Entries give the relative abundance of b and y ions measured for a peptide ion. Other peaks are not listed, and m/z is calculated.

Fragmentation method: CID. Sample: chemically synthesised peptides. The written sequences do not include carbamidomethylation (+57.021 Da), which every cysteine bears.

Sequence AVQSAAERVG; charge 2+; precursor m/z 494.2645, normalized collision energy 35
BEGIN PEAKS
m/z=171.113, I=30 [b2+]
m/z=175.108, I=40 [y2+]
m/z=299.171, I=90 [b3+]
m/z=331.209, I=100 [y3+]
m/z=386.203, I=50 [b4+]
m/z=407.214, I=650 [b8++]
m/z=409.212, I=340 [y8++]
m/z=457.241, I=1000 [b5+]
m/z=458.746, I=30 [y9++]
m/z=460.251, I=140 [y4+]
m/z=528.278, I=90 [b6+]
m/z=531.289, I=540 [y5+]
m/z=602.326, I=90 [y6+]
m/z=657.320, I=50 [b7+]
m/z=689.358, I=240 [y7+]
m/z=813.421, I=280 [b8+]
m/z=817.416, I=70 [y8+]
END PEAKS

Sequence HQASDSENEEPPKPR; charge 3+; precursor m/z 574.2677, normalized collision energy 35
BEGIN PEAKS
m/z=249.163, I=100 [y4++]
m/z=266.125, I=100 [b2+]
m/z=272.172, I=180 [y2+]
m/z=297.690, I=490 [y5++]
m/z=337.162, I=30 [b3+]
m/z=362.211, I=50 [y6++]
m/z=400.267, I=20 [y3+]
m/z=424.194, I=30 [b4+]
m/z=426.732, I=40 [y7++]
m/z=435.173, I=20 [b8++]
m/z=483.754, I=150 [y8++]
m/z=497.319, I=240 [y4+]
m/z=499.694, I=200 [b9++]
m/z=539.221, I=140 [b5+]
m/z=548.275, I=20 [y9++]
m/z=564.215, I=40 [b10++]
m/z=591.791, I=150 [y10++]
m/z=594.372, I=810 [y5+]
m/z=626.253, I=50 [b6+]
m/z=649.305, I=30 [y11++]
m/z=692.821, I=140 [y12++]
m/z=723.415, I=110 [y6+]
m/z=728.339, I=1000 [y13++]
m/z=755.295, I=200 [b7+]
m/z=773.842, I=20 [b14++]
m/z=792.368, I=520 [y14++]
m/z=852.457, I=50 [y7+]
m/z=869.338, I=100 [b8+]
m/z=966.500, I=20 [y8+]
m/z=998.381, I=150 [b9+]
m/z=1127.424, I=210 [b10+]
END PEAKS

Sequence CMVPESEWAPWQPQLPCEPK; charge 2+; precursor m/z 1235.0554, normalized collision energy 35
BEGIN PEAKS
m/z=391.147, I=20 [b3+]
m/z=630.292, I=340 [y5+]
m/z=725.861, I=30 [y12++]
m/z=743.376, I=50 [y6+]
m/z=833.317, I=30 [b7+]
m/z=871.434, I=10 [y7+]
m/z=968.487, I=890 [y8+]
m/z=991.459, I=60 [y16++]
m/z=1019.396, I=100 [b8+]
m/z=1039.986, I=550 [y17++]
m/z=1089.520, I=80 [y18++]
m/z=1090.433, I=480 [b9+]
m/z=1096.546, I=70 [y9+]
m/z=1187.486, I=20 [b10+]
m/z=1282.625, I=10 [y10+]
m/z=1373.565, I=50 [b11+]
m/z=1379.678, I=1000 [y11+]
m/z=1450.715, I=250 [y12+]
m/z=1501.624, I=440 [b12+]
m/z=1636.794, I=80 [y13+]
m/z=1726.735, I=20 [b14+]
m/z=1839.819, I=220 [b15+]
m/z=1852.869, I=20 [y15+]
END PEAKS

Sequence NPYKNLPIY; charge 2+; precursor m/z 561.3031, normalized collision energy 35
BEGIN PEAKS
m/z=182.081, I=120 [y1+]
m/z=212.103, I=50 [b2+]
m/z=295.165, I=50 [y2+]
m/z=365.698, I=20 [b6++]
m/z=374.224, I=20 [y6++]
m/z=375.166, I=60 [b3+]
m/z=392.218, I=450 [y3+]
m/z=414.224, I=480 [b7++]
m/z=455.755, I=110 [y7++]
m/z=470.766, I=1000 [b8++]
m/z=503.261, I=30 [b4+]
m/z=504.282, I=610 [y8++]
m/z=505.302, I=100 [y4+]
m/z=617.304, I=40 [b5+]
m/z=619.345, I=20 [y5+]
m/z=730.388, I=470 [b6+]
m/z=747.440, I=160 [y6+]
m/z=827.441, I=70 [b7+]
m/z=910.503, I=170 [y7+]
m/z=940.525, I=290 [b8+]
END PEAKS

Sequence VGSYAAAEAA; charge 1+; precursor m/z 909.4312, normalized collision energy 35
BEGIN PEAKS
m/z=361.172, I=30 [y4+]
m/z=432.209, I=130 [y5+]
m/z=478.230, I=20 [b5+]
m/z=503.246, I=130 [y6+]
m/z=549.267, I=120 [b6+]
m/z=620.304, I=140 [b7+]
m/z=666.309, I=40 [y7+]
m/z=749.346, I=500 [b8+]
m/z=753.341, I=20 [y8+]
m/z=810.363, I=20 [y9+]
m/z=820.384, I=1000 [b9+]
END PEAKS

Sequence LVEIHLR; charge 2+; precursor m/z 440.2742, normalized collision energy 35
BEGIN PEAKS
m/z=175.119, I=60 [y1+]
m/z=213.160, I=240 [b2+]
m/z=288.203, I=80 [y2+]
m/z=334.198, I=190 [y5++]
m/z=342.202, I=110 [b3+]
m/z=383.732, I=210 [y6++]
m/z=425.262, I=220 [y3+]
m/z=455.286, I=30 [b4+]
m/z=538.346, I=220 [y4+]
m/z=592.345, I=50 [b5+]
m/z=667.389, I=1000 [y5+]
m/z=705.429, I=50 [b6+]
m/z=766.457, I=40 [y6+]
END PEAKS